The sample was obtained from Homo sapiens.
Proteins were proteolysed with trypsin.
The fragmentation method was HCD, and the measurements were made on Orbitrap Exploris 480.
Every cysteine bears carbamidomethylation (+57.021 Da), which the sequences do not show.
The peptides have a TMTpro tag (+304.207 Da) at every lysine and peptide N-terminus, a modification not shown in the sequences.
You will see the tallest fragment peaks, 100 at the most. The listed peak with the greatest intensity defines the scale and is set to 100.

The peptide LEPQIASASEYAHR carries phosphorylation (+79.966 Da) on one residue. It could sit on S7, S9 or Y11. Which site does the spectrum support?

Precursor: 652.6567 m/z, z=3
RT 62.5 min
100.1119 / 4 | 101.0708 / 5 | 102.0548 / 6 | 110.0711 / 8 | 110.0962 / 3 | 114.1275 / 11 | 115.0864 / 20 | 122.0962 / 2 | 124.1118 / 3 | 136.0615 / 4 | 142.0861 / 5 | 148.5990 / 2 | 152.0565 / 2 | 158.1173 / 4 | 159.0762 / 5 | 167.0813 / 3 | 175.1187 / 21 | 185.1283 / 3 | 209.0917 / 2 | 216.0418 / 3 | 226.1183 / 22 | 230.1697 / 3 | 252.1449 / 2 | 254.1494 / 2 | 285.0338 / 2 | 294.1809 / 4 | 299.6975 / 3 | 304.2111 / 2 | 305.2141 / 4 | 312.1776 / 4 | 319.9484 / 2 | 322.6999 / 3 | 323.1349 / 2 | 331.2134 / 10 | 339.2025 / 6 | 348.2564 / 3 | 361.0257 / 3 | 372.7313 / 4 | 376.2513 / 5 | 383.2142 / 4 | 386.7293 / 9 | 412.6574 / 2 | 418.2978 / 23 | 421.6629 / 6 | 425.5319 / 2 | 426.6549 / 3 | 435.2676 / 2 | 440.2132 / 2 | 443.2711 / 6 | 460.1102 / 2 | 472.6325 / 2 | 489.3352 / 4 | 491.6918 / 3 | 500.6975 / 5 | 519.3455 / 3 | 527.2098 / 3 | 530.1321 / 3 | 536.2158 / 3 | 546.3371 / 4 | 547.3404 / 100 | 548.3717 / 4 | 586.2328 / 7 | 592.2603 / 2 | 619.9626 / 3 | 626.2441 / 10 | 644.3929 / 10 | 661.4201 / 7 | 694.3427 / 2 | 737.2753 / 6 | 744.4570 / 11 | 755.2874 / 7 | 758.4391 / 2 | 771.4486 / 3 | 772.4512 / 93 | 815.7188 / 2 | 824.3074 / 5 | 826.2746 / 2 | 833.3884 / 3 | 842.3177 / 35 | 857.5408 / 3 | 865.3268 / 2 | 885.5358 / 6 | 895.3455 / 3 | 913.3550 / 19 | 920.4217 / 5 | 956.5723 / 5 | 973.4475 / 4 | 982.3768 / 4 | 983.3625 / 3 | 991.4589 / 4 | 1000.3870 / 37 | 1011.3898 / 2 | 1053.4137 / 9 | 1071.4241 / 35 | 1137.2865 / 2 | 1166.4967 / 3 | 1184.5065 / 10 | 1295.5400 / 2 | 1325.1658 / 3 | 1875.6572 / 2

Y11 is the site: LEPQIASASEY(ph)AHR. With the modification on Y11 there is a fit to y4 at 626.2441 and y5 at 755.2874; with it on S9 there is not. With the modification on Y11 there is a fit to y4 at 626.2441, y6 at 842.3177 and y7 at 913.3550; with it on S7 there is not.

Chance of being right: 99%
Fragment annotation:
- imm Q, 101.0708
- imm E, 102.0548
- imm H, 110.0711
- internal AS, 159.0762
- y1, 175.1187
- internal IA, 185.1283
- imm Y(ph), 216.0418
- internal PQ, 226.1183
- whole tag, 305.2141
- y2, 312.1776
- internal PQI, 339.2025
- y3, 383.2142
- y6-H2O++, 412.6574
- b1, 418.2978
- y6++, 421.6629
- internal SEY(ph), 460.1102
- y8-H2O++, 491.6918
- y8++, 500.6975
- a2, 519.3455
- y9-H2O++, 527.2098
- y9++, 536.2158
- b2, 547.3404
- y4, 626.2441
- b3, 644.3929
- y5-H2O, 737.2753
- a4, 744.4570
- y5, 755.2874
- b4, 772.4512
- y6-H2O, 824.3074
- y6, 842.3177
- a5, 857.5408
- b5, 885.5358
- y7-H2O, 895.3455
- y7, 913.3550
- b6, 956.5723
- y8-H2O, 982.3768
- y8-NH3, 983.3625
- y8, 1000.3870
- y9-H2O, 1053.4137
- y9, 1071.4241
- y10-H2O, 1166.4967
- y10, 1184.5065
- y11-NH3, 1295.5400